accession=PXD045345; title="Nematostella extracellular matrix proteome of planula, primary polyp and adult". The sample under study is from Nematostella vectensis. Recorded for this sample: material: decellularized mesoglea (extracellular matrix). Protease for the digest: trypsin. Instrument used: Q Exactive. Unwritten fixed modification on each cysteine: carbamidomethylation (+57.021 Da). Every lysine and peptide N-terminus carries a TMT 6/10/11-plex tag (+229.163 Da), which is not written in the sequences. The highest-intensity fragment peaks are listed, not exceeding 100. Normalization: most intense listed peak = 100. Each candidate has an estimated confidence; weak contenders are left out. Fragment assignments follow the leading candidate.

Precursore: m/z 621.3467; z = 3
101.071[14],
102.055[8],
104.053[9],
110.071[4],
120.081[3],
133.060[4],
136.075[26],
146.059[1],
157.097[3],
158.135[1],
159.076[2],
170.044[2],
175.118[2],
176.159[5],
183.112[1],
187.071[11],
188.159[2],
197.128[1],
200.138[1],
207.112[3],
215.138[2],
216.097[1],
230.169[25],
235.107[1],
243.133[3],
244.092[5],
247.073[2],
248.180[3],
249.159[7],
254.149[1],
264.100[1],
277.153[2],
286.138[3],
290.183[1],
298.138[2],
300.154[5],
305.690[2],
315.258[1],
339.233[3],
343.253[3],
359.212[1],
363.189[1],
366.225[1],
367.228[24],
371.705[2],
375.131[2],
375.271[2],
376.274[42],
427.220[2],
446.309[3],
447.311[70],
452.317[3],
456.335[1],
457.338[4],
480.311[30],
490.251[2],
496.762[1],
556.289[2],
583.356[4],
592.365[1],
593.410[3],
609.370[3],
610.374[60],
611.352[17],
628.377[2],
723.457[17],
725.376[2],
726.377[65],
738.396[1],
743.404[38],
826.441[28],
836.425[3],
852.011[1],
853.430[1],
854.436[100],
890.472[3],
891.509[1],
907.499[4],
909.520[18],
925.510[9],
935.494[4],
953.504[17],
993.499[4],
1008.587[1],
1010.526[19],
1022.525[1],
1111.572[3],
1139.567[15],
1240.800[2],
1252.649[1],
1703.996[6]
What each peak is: 376.274 -> y1 +K; 447.311 -> y2 +A; 610.374 -> y3 +Y; 305.690 -> y3 2+; 723.457 -> y4 +L; 909.520 -> y6 +GE; 1008.587 -> y7 +V; 367.228 -> b1 +H; 480.311 -> b2 +I; 611.352 -> b3 +M; 726.377 -> b4 +D; 854.436 -> b5 +Q; 953.504 -> b6 +V; 1010.526 -> b7 +G; 1139.567 -> b8 +E; 1252.649 -> b9 +L; 592.365 -> y3-H2O; 891.509 -> y6-H2O; 836.425 -> b5-H2O; 935.494 -> b6-H2O; 993.499 -> b7-NH3; 496.762 -> b7-H2O 2+; 339.233 -> a1; 452.317 -> a2; 583.356 -> a3; 826.441 -> a5; 925.510 -> a6; 1111.572 -> a8; 157.097 -> internal VG; 159.076 -> internal GE-CO; 187.071 -> internal GE; 207.112 -> internal YA-CO; 215.138 -> internal EL-CO; 216.097 -> internal DQ-CO; 235.107 -> internal YA; 243.133 -> internal EL; 244.092 -> internal DQ; 247.073 -> internal MD; 249.159 -> internal LY-CO; 277.153 -> internal LY; 286.138 -> internal VGE; 300.154 -> internal GEL; 375.131 -> internal MDQ; 101.071 -> imm. Q; 102.055 -> imm. E; 104.053 -> imm. M; 110.071 -> imm. H; 136.075 -> imm. Y; 230.169 -> whole tag
Sequence: HIMDQVGELYAK
Probability: 99%
Mods: only the fixed ones | Calculated monoisotopic mass: 1861.0173 Da | Bond coverage: 11 of 11 | Source protein: Dynein assembly factor 5, axonemal (NEMVEDRAFT_v1g98098, A7RYN5) | Organism: Nematostella vectensis